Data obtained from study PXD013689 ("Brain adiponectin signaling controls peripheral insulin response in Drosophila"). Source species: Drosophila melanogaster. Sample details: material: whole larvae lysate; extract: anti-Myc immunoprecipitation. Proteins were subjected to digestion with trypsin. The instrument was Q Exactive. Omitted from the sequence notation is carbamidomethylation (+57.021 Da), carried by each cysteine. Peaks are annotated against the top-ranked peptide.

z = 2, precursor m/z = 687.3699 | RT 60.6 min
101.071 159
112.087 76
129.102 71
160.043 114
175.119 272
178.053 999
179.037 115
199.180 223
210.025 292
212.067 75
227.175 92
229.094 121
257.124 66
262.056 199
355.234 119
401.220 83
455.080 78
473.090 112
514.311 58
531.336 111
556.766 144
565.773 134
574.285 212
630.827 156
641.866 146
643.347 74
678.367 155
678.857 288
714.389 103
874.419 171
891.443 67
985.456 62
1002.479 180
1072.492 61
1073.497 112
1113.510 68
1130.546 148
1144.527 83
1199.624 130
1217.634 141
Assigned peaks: 175.119 -> y1 +R, 531.336 -> y4 +LSR, 891.443 -> y7 +CAE, 574.285 -> y9++ +QQ, 630.827 -> y10++ +L, 227.175 -> b2 +LL, 355.234 -> b3 +Q, 1199.624 -> b10, 514.311 -> y4-NH3, 643.347 -> y5-NH3, 714.389 -> y6-NH3, 874.419 -> y7-NH3, 1002.479 -> y8-NH3, 1130.546 -> y9-NH3, 565.773 -> y9-NH3++, 199.180 -> a2, 678.367 -> p-H2O++, 678.857 -> p-NH3++, 257.124 -> QQ internal, 101.071 -> imm(Q), 112.087 -> imm(R-NH3)
Candidate: LLQQCAELSRR
Confidence: confident, 99%
Other candidates: none found
PTMs: only the fixed ones
Molecular formula: C56H100N20O18S
Calculated monoisotopic mass: 1372.7245 Da
Error: +0.5 ppm
Source protein: RH61722p (Dmel\CG14419, Q9W4V3)
Location: 119-129
Precursor neutral mass: 1372.725 Da
Residues whose order the peaks leave open: C5-E7, L8-R10